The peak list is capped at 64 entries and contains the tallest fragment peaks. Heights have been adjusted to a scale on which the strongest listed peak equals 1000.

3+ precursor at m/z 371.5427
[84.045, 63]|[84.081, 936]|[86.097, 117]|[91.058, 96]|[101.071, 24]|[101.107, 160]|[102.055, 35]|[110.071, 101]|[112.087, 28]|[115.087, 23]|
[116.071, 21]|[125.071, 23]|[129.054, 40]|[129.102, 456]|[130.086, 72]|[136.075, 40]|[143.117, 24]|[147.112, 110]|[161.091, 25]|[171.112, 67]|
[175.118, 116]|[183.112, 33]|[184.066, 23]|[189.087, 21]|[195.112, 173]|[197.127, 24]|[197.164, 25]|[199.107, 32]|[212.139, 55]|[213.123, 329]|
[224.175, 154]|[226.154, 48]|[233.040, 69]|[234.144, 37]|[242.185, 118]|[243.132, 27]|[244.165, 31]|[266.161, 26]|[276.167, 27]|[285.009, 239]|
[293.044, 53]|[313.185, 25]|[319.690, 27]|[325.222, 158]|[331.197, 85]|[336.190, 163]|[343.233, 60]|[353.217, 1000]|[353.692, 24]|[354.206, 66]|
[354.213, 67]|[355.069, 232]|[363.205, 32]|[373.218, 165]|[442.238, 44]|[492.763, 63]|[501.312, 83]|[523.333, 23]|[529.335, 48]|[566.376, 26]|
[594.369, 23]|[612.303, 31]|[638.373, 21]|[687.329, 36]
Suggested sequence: KTSASHKPTR
Confidence: secure
Close rivals: none
Modified residues: none
Elemental formula: C46H81N17O15
Mass error: -3.2 ppm
Intensity explained: 33%
Taxon: Macaca mulatta
Peak labels:
imm K-NH3: 84.081
a1: 101.107
imm H: 110.071
imm R-NH3: 112.087
y1: 175.118
b2-H2O: 212.139
b2-NH3: 213.123
y2: 276.167
y5^2: 319.690
y6^2: 363.205
y3: 373.218
y8^2: 442.238
y9^2: 492.763
y4: 501.312
b6: 612.303
y5: 638.373

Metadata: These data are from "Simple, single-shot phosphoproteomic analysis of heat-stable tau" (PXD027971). Organisms in this study: Macaca mulatta and Rattus norvegicus. The sample: material: dorsolateral prefrontal cortex; time: 25.3 years of age; age group: aged; extract: heat-stable fraction, total lysate (unenriched). The peptides come from proteins digested with trypsin. Note that the instrument was Q Exactive.